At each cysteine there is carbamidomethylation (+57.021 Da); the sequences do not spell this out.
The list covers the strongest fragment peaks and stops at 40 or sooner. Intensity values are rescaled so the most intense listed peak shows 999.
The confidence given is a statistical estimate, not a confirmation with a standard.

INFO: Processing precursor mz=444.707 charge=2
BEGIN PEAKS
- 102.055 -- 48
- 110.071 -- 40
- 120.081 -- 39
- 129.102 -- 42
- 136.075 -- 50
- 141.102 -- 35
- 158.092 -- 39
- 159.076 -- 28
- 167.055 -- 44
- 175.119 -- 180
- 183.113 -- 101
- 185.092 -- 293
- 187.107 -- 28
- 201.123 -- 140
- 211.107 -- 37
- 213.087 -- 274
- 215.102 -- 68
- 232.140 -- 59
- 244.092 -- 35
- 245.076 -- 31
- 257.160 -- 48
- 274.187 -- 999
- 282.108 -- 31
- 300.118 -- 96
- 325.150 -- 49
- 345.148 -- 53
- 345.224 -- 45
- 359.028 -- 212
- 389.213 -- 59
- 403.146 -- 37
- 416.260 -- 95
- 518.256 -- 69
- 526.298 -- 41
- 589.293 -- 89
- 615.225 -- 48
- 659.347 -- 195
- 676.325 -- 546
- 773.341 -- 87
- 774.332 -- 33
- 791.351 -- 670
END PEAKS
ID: PDSAEDVR
Match probability: 0.99
Chemical formula: C35H57N11O16
Bond coverage: 7 of 7
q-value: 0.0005
Cleavage: one end was not made by the enzyme
Residues the ladder does not order: none
Ions assigned:
- y2+, 274.187
- y7+, 791.351
- y6+, 676.325
- a2+, 185.092
- b2+, 213.087
- y1+, 175.119
- b3+, 300.118
- y5+, 589.293
- y7-H2O+, 773.341
- y4+, 518.256
- int(DV), 215.102
- y3+, 389.213
- b6+, 615.225
- imm E, 102.055
- y2-NH3+, 257.160
- y1-NH3+, 158.092
- int(DSAE), 403.146
- y7-NH3+, 774.332
- b3-H2O+, 282.108
- int(ED), 245.076
- int(SA), 159.076
- int(DV-CO), 187.107

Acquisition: The study's record names Homo sapiens and Mycobacterium tuberculosis H37Rv. Sample conditions: material: exhaled breath condensate; extract: total protein, trypsin digest. Peptides were generated by digestion with trypsin. Instrument: Q Exactive HF-X.